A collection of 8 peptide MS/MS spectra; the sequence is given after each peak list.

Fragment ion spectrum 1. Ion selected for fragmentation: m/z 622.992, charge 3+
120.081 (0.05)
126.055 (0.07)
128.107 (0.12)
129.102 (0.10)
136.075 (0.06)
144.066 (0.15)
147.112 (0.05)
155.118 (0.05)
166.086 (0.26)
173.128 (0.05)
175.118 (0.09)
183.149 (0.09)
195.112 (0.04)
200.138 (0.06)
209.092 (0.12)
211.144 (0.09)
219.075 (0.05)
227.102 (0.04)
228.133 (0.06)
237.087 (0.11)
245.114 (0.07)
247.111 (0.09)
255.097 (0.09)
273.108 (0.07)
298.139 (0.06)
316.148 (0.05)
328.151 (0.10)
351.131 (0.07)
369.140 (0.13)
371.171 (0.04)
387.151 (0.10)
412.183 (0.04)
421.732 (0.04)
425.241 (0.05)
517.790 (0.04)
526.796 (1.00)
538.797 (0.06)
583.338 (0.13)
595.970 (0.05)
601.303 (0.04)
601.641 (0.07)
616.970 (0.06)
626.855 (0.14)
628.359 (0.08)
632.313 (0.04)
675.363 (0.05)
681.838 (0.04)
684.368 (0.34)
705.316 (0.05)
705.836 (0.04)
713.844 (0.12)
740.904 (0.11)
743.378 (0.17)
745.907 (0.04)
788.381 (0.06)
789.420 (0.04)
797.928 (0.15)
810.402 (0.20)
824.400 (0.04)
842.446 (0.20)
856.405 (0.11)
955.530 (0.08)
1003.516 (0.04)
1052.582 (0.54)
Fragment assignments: 175.12: y1 +R, 628.36: y5, 743.38: y6 +D, 842.45: y7 +V, 421.73: y7^2+, 955.53: y8 +L, 1052.58: y9 +P, 526.80: y9^2+, 583.34: y10^2+ +L, 626.86: y11^2+ +S, 684.37: y12^2+ +D, 740.90: y13^2+ +L, 797.93: y14^2+ +N, 273.11: b2 +[Acetyl]-ET, 387.15: b3 +N, 517.79: y9-H2O^2+, 675.36: y12-H2O^2+, 789.42: y14-NH3^2+, 255.10: b2-H2O, 369.14: b3-H2O, 144.07: a1, 245.11: a2, 183.15: int(LP-CO), 200.14: int(NL-CO), 211.14: int(LP), 228.13: int(NL), 298.14: int(LDS-H2O), 316.15: int(LDS), 425.24: int(PLVD)
Best hit: [Acetyl]-ETNLDSLPLVDTHSKR
Assignment confidence: 99%

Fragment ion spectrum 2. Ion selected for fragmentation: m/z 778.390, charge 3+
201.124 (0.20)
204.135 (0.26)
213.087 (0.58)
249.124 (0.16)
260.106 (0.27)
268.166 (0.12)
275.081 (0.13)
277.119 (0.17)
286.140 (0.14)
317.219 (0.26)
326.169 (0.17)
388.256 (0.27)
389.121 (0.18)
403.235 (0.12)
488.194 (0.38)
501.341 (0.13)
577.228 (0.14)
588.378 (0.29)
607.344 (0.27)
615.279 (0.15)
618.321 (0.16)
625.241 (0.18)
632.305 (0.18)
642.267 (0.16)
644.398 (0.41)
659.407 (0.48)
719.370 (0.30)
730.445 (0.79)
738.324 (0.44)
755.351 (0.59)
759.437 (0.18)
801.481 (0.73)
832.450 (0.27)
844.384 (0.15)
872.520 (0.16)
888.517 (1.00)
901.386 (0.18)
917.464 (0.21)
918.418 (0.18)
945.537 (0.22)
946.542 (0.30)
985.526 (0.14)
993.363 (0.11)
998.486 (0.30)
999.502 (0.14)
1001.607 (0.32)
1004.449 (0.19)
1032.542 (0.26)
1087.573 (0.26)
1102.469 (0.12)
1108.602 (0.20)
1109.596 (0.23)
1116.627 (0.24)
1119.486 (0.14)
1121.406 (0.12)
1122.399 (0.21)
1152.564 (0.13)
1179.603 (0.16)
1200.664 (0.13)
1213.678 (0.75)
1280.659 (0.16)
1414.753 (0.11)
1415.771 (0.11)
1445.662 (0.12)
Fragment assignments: 204.14: y2 +GK, 317.22: y3 +L, 388.26: y4 +A, 501.34: y5 +L, 588.38: y6 +S, 659.41: y7 +A, 730.45: y8 +A, 801.48: y9 +A, 888.52: y10 +S, 1001.61: y11 +L, 1116.63: y12 +D, 1213.68: y13 +P, 607.34: y13^2+, 1414.75: y15 +SN, 260.11: b2 +VC[Carbamidomethyl], 488.19: b4 +NN, 642.27: b6 +PG, 755.35: b7 +L, 918.42: b8 +Y, 1119.49: b10 +SN, 625.24: b6-NH3, 738.32: b7-NH3, 901.39: b8-NH3, 1102.47: b10-NH3, 201.12: int(LS), 213.09: int(PD), 268.17: int(PGL), 275.08: int(C[Carbamidomethyl]N), 326.17: int(PDL), 389.12: int(C[Carbamidomethyl]NN), 632.31: int(PGLYSN)
Best hit: VC[Carbamidomethyl]NNPGLYSNPDLSAAASLALGK as its M+1 isotope
Assignment confidence: 85%
Also possible: VC[Carbamidomethyl]NNPGLYSN[Deamidated]PDLSAAASLALGK - 5%

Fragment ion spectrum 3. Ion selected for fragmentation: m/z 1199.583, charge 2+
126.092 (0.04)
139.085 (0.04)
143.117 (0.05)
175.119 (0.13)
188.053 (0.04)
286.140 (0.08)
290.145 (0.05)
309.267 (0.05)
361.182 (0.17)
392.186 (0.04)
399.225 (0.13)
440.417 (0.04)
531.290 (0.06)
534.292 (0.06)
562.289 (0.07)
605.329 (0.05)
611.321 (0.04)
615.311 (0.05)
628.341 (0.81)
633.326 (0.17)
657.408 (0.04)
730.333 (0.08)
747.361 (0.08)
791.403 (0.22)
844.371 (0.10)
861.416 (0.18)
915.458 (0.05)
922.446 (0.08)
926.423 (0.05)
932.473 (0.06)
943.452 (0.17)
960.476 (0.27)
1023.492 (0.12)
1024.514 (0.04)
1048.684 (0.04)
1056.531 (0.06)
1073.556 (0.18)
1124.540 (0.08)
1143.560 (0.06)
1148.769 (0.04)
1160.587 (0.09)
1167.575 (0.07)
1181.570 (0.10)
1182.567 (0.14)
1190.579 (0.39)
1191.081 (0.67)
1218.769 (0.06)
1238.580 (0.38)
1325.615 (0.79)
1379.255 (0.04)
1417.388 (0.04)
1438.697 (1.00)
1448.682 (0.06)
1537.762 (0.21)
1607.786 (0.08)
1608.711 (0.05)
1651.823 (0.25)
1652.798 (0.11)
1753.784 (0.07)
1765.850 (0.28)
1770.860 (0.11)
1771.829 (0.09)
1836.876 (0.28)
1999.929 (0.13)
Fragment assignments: 175.12: y1 +R, 290.15: y2 +D, 361.18: y3 +A, 531.29: y5 +GI, 628.34: y6 +P, 791.40: y7 +Y, 922.45: y8 +M, 1023.49: y9 +T, 1124.54: y10 +T, 1181.57: y11 +G, 1238.58: y12 +G, 1325.62: y13 +S, 1438.70: y14 +L, 1537.76: y15 +V, 1651.82: y16 +N, 1765.85: y17 +N, 1836.88: y18 +A, 1999.93: y19 +Y, 286.14: b2 +[Acetyl]-KD, 399.23: b3 +L, 562.29: b4 +Y, 633.33: b5 +A, 747.36: b6 +N, 861.42: b7 +N, 960.48: b8 +V, 1073.56: b9 +L, 1160.59: b10 +S, 1607.79: b15, 1770.86: b16 +Y, 611.32: y6-NH3, 615.31: b5-H2O, 730.33: b6-NH3, 844.37: b7-NH3, 943.45: b8-NH3, 1056.53: b9-NH3, 1143.56: b10-NH3, 1753.78: b16-NH3, 143.12: a1, 534.29: a4, 605.33: a5, 1190.58: precursor-H2O^2+, 1191.08: precursor-NH3^2+, 1182.57: y11 M+1
Best hit: [Acetyl]-KDLYANNVLSGGTTMYPGIADR
Assignment confidence: 99%

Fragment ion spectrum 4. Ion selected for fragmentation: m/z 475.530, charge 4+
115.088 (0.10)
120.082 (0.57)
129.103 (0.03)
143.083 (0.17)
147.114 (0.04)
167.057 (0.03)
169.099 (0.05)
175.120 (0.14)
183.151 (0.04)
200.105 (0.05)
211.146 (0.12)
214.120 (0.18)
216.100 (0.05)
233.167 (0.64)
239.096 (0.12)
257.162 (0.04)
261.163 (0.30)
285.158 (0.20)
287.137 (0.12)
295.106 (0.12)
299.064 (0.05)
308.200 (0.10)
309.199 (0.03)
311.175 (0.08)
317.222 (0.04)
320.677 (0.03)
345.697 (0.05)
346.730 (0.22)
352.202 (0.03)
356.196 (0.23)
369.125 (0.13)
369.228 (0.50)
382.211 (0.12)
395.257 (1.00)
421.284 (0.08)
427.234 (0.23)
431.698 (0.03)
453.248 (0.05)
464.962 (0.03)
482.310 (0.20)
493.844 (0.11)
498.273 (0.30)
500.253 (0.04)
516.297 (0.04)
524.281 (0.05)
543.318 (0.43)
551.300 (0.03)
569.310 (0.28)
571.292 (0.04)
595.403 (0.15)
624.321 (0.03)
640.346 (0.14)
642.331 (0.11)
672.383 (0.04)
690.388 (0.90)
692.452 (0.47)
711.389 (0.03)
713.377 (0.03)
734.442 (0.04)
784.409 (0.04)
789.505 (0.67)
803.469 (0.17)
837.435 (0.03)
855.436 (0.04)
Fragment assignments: 175.12: y1 +R, 369.23: y3 +PP, 482.31: y4 +I, 595.40: y5 +L, 692.45: y6 +P, 346.73: y6^2+, 789.51: y7 +P, 395.26: y7^2+, 143.08: b2 +AA, 214.12: b3 +A, 285.16: b4 +A, 356.20: b5 +A, 427.23: b6 +A, 498.27: b7 +A, 569.31: b8 +A, 640.35: b9 +A, 711.39: b10 +A, 855.44: b12 +SG, 352.20: y3-NH3, 551.30: b8-H2O, 837.44: b12-H2O, 115.09: a2, 257.16: a4, 183.15: int(IP-CO), 200.11: int(GAA), 211.15: int(IP), 216.10: int(ASG), 287.14: int(AASG), 308.20: int(IPP), 421.28: int(IPPL)
Best hit: AAAAAAAAAASGAAIPPLIPPR
Assignment confidence: 99%

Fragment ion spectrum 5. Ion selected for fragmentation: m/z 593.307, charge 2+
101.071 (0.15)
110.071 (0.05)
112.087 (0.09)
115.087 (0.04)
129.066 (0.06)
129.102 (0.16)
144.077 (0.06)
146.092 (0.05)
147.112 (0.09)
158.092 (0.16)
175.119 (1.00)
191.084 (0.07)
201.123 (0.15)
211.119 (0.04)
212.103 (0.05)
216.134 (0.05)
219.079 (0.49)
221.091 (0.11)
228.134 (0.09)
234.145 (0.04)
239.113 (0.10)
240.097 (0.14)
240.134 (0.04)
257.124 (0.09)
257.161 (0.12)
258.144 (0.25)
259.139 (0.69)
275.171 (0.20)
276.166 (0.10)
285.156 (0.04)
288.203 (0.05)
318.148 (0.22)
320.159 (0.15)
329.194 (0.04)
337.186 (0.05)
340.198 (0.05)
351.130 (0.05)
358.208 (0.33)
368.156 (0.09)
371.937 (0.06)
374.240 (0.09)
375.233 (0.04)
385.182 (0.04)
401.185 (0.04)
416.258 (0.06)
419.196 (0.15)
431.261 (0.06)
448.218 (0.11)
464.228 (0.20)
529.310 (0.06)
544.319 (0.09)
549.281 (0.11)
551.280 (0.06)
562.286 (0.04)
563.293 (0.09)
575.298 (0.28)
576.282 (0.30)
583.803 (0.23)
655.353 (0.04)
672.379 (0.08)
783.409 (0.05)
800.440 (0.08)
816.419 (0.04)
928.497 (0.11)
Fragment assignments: 175.12: y1 +R, 288.20: y2 +L, 416.26: y3 +Q, 544.32: y4 +Q, 672.38: y5 +Q, 800.44: y6 +Q, 928.50: y7 +Q, 257.12: b2 +QQ, 385.18: b3 +Q, 158.09: y1-NH3, 655.35: y5-NH3, 783.41: y6-NH3, 239.11: b2-H2O, 240.10: b2-NH3, 368.16: b3-NH3, 101.07: a1, 583.80: precursor-H2O^2+, 112.09: R-NH3 immonium
Best hit: QQQQQQQLR as its M+1 isotope
Assignment confidence: 90%

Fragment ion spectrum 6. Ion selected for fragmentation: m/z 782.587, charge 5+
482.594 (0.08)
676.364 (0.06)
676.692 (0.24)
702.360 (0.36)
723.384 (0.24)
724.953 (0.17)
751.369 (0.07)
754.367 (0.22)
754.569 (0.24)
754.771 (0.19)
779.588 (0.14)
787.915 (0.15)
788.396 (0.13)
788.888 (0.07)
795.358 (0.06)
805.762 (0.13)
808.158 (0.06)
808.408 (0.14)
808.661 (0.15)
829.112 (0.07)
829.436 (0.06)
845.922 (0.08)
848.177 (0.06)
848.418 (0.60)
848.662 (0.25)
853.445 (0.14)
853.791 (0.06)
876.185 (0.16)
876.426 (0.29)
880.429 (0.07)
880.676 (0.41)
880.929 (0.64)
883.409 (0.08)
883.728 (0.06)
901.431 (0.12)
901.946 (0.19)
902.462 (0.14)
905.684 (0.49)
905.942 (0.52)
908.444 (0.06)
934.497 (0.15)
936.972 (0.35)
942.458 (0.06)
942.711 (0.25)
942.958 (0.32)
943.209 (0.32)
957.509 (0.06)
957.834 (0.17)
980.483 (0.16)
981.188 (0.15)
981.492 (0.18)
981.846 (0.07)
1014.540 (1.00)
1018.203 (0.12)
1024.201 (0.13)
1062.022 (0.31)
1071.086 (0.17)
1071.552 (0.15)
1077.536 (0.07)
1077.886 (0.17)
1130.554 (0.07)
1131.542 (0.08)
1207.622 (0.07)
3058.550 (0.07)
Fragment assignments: 676.36: y6, 723.38: y13^2+, 482.59: y13^3+, 787.92: y14^2+ +E, 1014.54: y18^2+, 676.69: y18^3+, 1071.09: y19^2+ +L, 1207.62: y21^2+ +C[Carbamidomethyl]L, 829.11: y22^3+ +A, 957.51: y26^3+, 981.19: y27^3+ +A, 1130.55: y30^3+ +C[Carbamidomethyl]C[Carbamidomethyl]Q
Best hit: AAFTEC[Carbamidomethyl]C[Carbamidomethyl]QAADKAAC[Carbamidomethyl]LLPKLDELRDEGKASSAKQR
Assignment confidence: 90%

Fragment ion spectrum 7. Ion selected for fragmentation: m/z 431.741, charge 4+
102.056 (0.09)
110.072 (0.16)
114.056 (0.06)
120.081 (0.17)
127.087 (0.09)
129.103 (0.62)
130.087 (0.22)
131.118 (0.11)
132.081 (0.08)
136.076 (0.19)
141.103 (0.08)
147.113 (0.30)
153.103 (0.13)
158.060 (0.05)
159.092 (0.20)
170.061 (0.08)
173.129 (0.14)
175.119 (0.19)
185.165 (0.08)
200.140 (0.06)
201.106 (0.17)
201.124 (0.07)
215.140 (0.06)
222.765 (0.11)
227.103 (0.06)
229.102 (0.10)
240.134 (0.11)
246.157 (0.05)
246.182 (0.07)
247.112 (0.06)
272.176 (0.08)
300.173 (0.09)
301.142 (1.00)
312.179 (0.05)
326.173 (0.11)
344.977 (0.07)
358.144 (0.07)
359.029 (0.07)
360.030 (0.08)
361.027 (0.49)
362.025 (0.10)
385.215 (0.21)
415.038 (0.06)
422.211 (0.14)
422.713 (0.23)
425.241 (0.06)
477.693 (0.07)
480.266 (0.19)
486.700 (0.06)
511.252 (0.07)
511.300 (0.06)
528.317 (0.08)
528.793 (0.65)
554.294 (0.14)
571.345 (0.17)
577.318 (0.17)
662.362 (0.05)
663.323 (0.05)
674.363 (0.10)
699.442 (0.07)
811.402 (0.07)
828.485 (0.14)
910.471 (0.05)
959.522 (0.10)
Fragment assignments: 147.11: y1 +K, 246.18: y2 +V, 173.13: y3^2+ +V, 571.35: y5 +PE, 699.44: y6 +K, 828.49: y7 +E, 959.52: y8 +M, 480.27: y8^2+, 528.79: y9^2+ +P, 577.32: y10^2+ +P, 385.22: y10^3+, 129.10: y1-H2O, 130.09: y1-NH3, 554.29: b5-NH3, 326.17: int(PEV), 358.14: int(PME), 425.24: int(PEVV), 102.06: E immonium
Best hit: [Carbamyl]-AKKEAPPMEKPEVVK
Assignment confidence: 99%

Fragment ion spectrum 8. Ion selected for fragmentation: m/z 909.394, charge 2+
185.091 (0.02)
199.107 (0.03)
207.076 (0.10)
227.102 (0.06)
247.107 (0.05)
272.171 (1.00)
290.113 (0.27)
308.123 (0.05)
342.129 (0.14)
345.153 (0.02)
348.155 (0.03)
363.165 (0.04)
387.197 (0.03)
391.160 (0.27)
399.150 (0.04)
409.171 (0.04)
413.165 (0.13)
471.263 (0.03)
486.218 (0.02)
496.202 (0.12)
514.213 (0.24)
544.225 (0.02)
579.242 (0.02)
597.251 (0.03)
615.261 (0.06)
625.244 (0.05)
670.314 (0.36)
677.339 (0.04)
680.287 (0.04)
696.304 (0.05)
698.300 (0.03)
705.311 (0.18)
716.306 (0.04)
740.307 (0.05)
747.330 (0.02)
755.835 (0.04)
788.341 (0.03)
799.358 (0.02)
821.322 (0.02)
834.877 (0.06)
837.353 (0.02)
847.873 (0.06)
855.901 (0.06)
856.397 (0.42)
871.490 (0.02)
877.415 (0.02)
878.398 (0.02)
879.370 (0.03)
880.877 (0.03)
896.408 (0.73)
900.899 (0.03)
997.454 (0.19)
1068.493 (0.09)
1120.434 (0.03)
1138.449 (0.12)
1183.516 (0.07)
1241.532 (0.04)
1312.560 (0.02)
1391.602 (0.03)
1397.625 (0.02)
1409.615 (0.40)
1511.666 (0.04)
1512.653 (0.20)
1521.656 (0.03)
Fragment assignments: 272.17: y2 +PR, 387.20: y3 +D, 670.31: y6 +PGE, 799.36: y7 +E, 896.41: y8 +P, 997.45: y9 +T, 1068.49: y10 +A, 1183.52: y11 +D, 1312.56: y12 +E, 1409.62: y13 +P, 705.31: y13^2+, 755.84: y14^2+ +T, 207.08: b1 +[Carbamyl]-Y, 308.12: b2 +T, 409.17: b3 +T, 821.32: b7, 878.40: y8-H2O, 1391.60: y13-H2O, 696.30: y13-H2O^2+, 290.11: b2-H2O, 391.16: b3-H2O, 199.11: int(TP), 227.10: int(PE), 342.13: int(PED), 399.15: int(PGED), 413.17: int(PEDA), 496.20: int(PGEDP), 514.21: int(PEDAT), 625.24: int(PEPGED)
Best hit: [Carbamyl]-YTTPEDATPEPGEDPR
Assignment confidence: 99%

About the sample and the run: Sampled organism(s): Homo sapiens. Protein digestion was performed with trypsin. Fragmentation was carried out by HCD.